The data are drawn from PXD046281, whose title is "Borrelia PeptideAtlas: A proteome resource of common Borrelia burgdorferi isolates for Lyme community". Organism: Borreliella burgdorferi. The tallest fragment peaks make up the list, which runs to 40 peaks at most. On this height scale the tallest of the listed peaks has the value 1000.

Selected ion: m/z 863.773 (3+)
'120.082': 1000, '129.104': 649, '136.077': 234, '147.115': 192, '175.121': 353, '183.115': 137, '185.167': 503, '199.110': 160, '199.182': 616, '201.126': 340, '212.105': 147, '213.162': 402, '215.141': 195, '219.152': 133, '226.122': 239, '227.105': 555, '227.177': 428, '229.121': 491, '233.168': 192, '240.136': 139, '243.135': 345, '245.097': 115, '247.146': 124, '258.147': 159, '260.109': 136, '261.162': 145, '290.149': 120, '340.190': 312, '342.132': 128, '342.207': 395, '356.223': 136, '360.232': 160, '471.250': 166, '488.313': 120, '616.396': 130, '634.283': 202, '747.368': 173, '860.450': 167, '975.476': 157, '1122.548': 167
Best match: no confident match
Neutral mass: 2588.297 Da